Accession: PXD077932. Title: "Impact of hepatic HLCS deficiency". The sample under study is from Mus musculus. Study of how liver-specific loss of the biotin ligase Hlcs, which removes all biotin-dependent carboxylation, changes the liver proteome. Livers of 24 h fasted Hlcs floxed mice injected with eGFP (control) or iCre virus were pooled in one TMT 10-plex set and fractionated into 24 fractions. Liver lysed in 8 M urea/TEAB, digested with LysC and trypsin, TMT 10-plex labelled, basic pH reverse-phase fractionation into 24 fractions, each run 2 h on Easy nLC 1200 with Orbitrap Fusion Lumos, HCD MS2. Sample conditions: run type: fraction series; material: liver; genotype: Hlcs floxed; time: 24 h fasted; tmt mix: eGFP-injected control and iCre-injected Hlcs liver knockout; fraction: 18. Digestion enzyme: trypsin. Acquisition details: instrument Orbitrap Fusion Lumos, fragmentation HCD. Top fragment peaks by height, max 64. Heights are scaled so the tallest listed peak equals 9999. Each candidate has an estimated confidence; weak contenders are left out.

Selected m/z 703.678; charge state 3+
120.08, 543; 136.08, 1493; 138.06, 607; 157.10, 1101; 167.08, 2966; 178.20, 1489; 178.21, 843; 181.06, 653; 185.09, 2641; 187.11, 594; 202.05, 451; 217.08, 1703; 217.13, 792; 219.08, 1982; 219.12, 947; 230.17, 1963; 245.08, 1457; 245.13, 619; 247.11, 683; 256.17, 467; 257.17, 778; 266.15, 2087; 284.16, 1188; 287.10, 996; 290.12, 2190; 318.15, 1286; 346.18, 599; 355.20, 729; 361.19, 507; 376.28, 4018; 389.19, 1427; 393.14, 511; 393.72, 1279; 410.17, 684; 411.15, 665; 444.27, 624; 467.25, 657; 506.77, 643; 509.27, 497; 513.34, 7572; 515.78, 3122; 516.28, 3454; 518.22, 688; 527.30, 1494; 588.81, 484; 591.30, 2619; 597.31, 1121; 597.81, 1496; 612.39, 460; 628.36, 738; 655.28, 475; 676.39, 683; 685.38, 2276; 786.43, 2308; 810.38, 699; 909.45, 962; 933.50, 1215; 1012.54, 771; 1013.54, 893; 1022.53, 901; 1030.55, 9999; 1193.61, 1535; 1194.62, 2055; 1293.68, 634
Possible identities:
- DEPSVAAM(ox)VYPFTGDHK(tmt), 99%
Mods: oxidation on M8 and a TMT 6/10/11-plex tag on K17; Elemental formula: C91[13C]4H142N21[15N]O30S; Theoretical neutral mass: 2108.0087 Da; Explained intensity: 82%; Backbone bonds with an ion: 9 of 16; Measured neutral mass: 2108.012 Da; Residues the ladder does not order: D1-E2, P3-V9
Fragment annotation:
120.08: immonium F
136.08: immonium Y
157.10: internal PS-CO
167.08: internal PS-H2O
185.09: internal PS
187.11: internal SV
217.08: a2
217.13: internal PF-CO
219.08: internal AM(ox)
219.12: internal M(ox)V-CO
230.17: tag ion
245.08: b2
245.13: internal PF
247.11: internal M(ox)V
257.17: y2++
266.15: internal PSV-H2O
284.16: internal PSV
290.12: internal AAM(ox)
318.15: internal AM(ox)V
346.18: internal PFT
355.20: internal PSVA
376.28: y1
389.19: internal VAAM(ox)
393.72: y5++
410.17: internal M(ox)VY
411.15: b4-H2O
467.25: y6++
506.77: y7-H2O++
513.34: y2
515.78: y7++
516.28: y7++ isotope
518.22: internal PFTGD
597.31: y8++
597.81: y8++ isotope
628.36: y3
655.28: internal PFTGDH
685.38: y4
786.43: y5
933.50: y6
1012.54: y7-H2O
1013.54: y7-H2O isotope
1030.55: y7
1193.61: y8
1194.62: y8 isotope